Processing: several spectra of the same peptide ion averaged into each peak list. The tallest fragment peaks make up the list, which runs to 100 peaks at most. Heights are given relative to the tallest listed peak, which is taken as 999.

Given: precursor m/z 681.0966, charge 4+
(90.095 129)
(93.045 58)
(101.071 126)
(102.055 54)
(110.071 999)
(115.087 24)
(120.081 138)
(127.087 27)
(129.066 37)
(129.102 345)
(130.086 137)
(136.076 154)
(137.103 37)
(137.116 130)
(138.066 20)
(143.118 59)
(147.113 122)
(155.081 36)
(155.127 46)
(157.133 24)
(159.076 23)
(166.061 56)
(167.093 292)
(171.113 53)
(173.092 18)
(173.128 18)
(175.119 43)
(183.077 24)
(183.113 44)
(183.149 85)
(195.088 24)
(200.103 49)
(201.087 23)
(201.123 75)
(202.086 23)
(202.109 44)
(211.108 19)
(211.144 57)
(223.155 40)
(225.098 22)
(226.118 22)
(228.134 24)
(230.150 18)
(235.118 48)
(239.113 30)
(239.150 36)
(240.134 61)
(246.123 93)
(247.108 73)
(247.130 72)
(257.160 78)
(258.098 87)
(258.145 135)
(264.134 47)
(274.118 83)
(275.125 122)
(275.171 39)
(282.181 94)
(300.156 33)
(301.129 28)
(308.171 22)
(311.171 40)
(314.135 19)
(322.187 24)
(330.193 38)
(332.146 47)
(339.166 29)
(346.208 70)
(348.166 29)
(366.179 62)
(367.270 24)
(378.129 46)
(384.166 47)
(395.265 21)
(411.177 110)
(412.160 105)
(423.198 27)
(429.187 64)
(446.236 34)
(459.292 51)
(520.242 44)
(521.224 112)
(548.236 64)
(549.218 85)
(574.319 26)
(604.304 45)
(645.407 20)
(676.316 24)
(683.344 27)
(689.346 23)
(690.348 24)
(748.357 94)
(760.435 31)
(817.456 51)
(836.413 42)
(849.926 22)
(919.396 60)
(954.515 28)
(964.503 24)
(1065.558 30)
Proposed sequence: QYHHPLAIHLDHH[Carbamidomethyl]TKFDDIAQK, 0.30 / QYHHPLAIHLDH[Carbamidomethyl]HTKFDDIAQK, 0.30 / QYHHPLAIH[Carbamidomethyl]LDHHTKFDDIAQK, 0.30
Too few site-determining ions to place the modification firmly.
Source protein: D-tagatose-1,6-bisphosphate aldolase subunit GatY (gatY, P0C8J6)
Fragment annotation (best match): y1 at 147.113; y2 at 275.171; y3 at 346.208; y4 at 459.292; y4^2+ at 230.150; y5 at 574.319; y6 at 689.346; y7 at 836.413; y8 at 964.503; y9 at 1065.558; b3 at 429.187; y1-18 at 129.102; y1-17 at 130.086; y2-18 at 257.160; y2-17 at 258.145; b2-18 at 274.118; b3-18 at 411.177; b3-17 at 412.160; b4-18 at 548.236; b4-17 at 549.218; a1 at 101.071; a2 at 264.134; internal PL-28 at 183.149; internal AQ at 200.103; internal PL at 211.144; internal HP at 235.118; internal HH-28 at 247.130; internal HH at 275.125; internal PLA at 282.181; internal DIA at 300.156; internal YH at 301.129; internal AIH at 322.187; internal HH[Carbamidomethyl] at 332.146; internal HLD at 366.179; internal FDD at 378.129; internal PLAI at 395.265; internal PLAIHL at 645.407; immonium H at 110.071; immonium F at 120.081; immonium Y at 136.076

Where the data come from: The sample is from Escherichia coli. Fragment ions were generated by HCD.